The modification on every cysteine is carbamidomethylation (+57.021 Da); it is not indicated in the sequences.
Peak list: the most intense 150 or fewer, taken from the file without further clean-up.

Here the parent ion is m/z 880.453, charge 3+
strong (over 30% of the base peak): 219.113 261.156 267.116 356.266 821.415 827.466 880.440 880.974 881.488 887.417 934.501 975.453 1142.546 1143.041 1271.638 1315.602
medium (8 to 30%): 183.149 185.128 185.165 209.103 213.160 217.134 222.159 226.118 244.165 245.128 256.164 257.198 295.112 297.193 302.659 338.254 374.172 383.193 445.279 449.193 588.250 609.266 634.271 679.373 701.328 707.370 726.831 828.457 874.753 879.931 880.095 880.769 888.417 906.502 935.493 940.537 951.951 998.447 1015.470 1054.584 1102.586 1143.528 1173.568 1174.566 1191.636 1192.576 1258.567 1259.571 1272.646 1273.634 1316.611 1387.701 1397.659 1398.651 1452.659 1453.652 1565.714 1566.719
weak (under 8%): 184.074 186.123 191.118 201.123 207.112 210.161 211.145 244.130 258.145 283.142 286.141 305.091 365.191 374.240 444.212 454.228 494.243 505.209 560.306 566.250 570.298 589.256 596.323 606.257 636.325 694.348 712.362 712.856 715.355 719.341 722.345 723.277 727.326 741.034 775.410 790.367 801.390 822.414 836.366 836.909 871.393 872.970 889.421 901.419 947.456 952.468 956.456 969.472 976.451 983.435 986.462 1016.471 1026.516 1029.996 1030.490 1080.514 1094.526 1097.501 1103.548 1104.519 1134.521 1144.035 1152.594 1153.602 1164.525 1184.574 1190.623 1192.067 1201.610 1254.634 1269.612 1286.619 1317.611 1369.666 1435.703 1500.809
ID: KKVPFEMTIIHGGWQPGVNAGGCR
Confidence: 0.90
Modifications: only the fixed ones | Monoisotopic mass: 2638.3261 Da | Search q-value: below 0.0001 | Observed mass: 2638.337 Da | Residues whose order the peaks leave open: P4-I9, G13-W14, G17-V18, N19-A20, G21-R24
Annotated peaks: b_2 (257.198) | internal-QPG (283.142) | b_3-H2O (338.254) | b_3 (356.266) | internal-IHGG (365.191) | internal-PFE (374.172) | y_9++ (444.212) | y_4 (449.193) | internal-PFEM (505.209) | internal-PFEMT (606.257) | y_6 (634.271) | internal-PFEMTI (719.341) | y_14++ (726.831) | y_14++ iso1 (727.326) | y_8 (790.367) | y_9 (887.417) | y_9 iso1 (888.417) | y_9 iso2 (889.421) | y_18-NH3++ (947.456) | y_10-NH3 (998.447) | y_10 (1015.470) | y_10 iso1 (1016.471) | y_21++ (1142.546) | y_21++ iso1 (1143.041) | y_22++ (1192.067) | y_22++ iso1 (1192.576) | y_12 (1258.567) | y_12 iso1 (1259.571) | y_13 (1315.602) | y_13 iso1 (1316.611) | y_13 iso2 (1317.611) | y_14 (1452.659) | y_14 iso1 (1453.652) | y_15 (1565.714) | y_15 iso1 (1566.719)
Another precursor seems to contribute: VILDEHNIPAVDAINK, charge 2, m/z 880.98; its peaks: b_2 (213.160) | y_2 (261.156) | y_3 (374.240) | y_4 (445.279) | y_5 (560.306) | b_6 (707.370) | b_7 (821.415) | y_8 (827.466) | b_8 (934.501) | y_10 (1054.584) | b_10 (1102.586) | b_14 (1500.809)

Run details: The origin of the sample is Echinococcus multilocularis. Conditions of this sample: material: metacestode vesicle tissue; method: nanoLC C18, Q Exactive, data-dependent label-free. Proteolytic enzyme: trypsin. The method of fragmentation was HCD.